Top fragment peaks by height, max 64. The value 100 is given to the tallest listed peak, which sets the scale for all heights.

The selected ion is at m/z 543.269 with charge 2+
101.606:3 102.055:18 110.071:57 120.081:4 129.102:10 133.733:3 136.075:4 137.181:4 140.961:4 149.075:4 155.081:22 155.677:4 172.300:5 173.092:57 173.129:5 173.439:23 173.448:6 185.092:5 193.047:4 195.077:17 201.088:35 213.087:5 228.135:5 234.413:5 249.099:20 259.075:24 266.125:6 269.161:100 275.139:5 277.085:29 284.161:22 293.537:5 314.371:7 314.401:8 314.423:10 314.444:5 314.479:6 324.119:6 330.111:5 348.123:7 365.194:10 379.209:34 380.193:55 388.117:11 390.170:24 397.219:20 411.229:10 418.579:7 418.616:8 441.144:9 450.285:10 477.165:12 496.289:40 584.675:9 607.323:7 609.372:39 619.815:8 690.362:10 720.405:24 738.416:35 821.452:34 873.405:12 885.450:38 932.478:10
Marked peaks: 102.06 imm(E), 110.07 imm(H), 173.09 a2+, 201.09 b2+, 228.14 internal VQ, 259.08 internal EM(ox)-H2O, 266.13 internal QH, 269.16 y2+, 277.09 internal EM(ox), 330.11 b3-H2O+, 348.12 b3+, 365.19 internal VQH, 379.21 y3-H2O+, 380.19 y3-NH3+, 390.17 internal M(ox)EL, 397.22 y3+, 477.17 b4+, 496.29 y4+, 609.37 y5+, 720.41 y6-H2O+, 738.42 y6+, 821.45 y7-CH4SO+, 885.45 y7+
Call: AEM(ox)ELVQHI
Match confidence: firm
Mods: oxidation on M3 | Elemental formula: C46H76N12O16S | Calculated monoisotopic mass: 1084.5223 Da | Backbone bonds with an ion: 6 of 8 | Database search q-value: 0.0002 | Source protein: Antizyme inhibitor 2 (AZIN2, Q96A70) | Position in protein: 94-102 | Species: Homo sapiens | Stretches of unproven order: A1-E2, H8-I9

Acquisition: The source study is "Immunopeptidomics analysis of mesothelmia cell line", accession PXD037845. Biological source: Homo sapiens. Cryomilled cells lysed in IGEPAL buffer; HLA-I complexes captured with W6/32 antibody, eluted with 10% acetic acid, RP-HPLC fractionated into 48 fractions concatenated to 10; nanoLC C18 Orbitrap Fusion DDA, HCD, no enzyme. Protease treatment was omitted before the peptides were measured. Spectra were acquired on Orbitrap Fusion.